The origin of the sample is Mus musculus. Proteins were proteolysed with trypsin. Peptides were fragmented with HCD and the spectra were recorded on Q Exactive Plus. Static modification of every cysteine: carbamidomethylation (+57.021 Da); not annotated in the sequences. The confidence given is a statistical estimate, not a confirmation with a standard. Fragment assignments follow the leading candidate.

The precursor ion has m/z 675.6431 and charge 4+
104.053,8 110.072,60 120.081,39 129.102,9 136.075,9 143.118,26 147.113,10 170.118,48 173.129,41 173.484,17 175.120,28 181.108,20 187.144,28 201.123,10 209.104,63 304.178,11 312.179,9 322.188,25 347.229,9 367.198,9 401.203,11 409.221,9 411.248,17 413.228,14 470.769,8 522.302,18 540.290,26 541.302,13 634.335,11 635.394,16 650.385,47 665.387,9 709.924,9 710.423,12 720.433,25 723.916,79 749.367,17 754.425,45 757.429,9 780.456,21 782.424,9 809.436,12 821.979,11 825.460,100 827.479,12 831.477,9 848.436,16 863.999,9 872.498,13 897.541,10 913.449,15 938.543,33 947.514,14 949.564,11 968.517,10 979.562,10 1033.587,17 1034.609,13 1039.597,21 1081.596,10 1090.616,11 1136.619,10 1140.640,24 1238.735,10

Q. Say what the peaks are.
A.
110.07,immonium H
120.08,immonium F
173.13,LS-CO internal
175.12,y_1
181.11,a_2
201.12,LS internal
209.10,b_2
304.18,b_3-H2O
312.18,y_2
322.19,b_3
409.22,b_4
411.25,y_3
413.23,y_6++
522.30,b_5
540.29,y_4
635.39,b_6
650.39,b_13++
665.39,y_17+++
723.92,b_14++
754.43,y_5
780.46,b_15++
821.98,b_16-H2O++
825.46,y_6
872.50,b_17-H2O++
938.54,y_7
1034.61,b_10
1039.60,y_8
1140.64,y_9

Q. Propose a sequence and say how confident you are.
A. HALSLIATARPPAFITTIAK(hib)EVHR, probability 90%